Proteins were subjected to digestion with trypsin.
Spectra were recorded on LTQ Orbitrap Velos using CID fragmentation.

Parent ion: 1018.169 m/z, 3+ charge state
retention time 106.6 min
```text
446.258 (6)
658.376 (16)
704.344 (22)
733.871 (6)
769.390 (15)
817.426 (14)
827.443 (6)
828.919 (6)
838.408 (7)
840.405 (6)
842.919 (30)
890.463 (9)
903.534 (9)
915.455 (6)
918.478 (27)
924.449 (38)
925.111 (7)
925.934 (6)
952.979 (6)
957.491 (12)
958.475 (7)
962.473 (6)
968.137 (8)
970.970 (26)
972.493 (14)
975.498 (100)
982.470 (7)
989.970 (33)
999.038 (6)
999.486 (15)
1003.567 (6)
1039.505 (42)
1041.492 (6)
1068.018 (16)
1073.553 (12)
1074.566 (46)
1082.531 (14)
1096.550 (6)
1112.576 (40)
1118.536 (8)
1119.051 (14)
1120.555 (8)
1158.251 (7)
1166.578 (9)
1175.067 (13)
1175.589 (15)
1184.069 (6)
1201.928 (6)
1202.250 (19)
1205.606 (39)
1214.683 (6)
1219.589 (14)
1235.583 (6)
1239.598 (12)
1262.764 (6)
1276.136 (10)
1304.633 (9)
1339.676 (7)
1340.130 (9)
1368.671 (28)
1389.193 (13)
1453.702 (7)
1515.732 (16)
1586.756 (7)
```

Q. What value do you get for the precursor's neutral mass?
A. A neutral mass of 3051.485 Da follows from (m/z − 1.00728) × 3.

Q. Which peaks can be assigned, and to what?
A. [(446.258, "y4+"), (704.344, "y6+"), (733.871, "b13++"), (769.390, "b14++"), (817.426, "y7+"), (842.919, "b15++"), (915.455, "b16-H2O++"), (918.478, "y8+"), (924.449, "b16++"), (957.491, "y9-H2O+"), (958.475, "y9-NH3+"), (970.970, "y17++"), (975.498, "y9+"), (982.470, "b9-NH3+"), (989.970, "b17++"), (999.486, "b9+"), (1039.505, "b18++"), (1068.018, "b19++"), (1074.566, "y10+"), (1112.576, "b10+"), (1118.536, "b20++"), (1166.578, "b21-NH3++"), (1175.067, "b21++"), (1205.606, "y11+"), (1239.598, "b22++"), (1368.671, "y12+"), (1389.193, "b25++"), (1453.702, "b26++"), (1515.732, "y13+"), (1586.756, "y14+")]

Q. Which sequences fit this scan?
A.
1. GIVEGKYDHLPEQAFYMVGTIEEAVEK [0.99]

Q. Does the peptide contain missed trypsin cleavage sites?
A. 1: after K6.

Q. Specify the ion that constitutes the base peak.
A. m/z 975.498 is assigned as y9+, that is, the last 9 residues (GTIEEAVEK), charge 1+.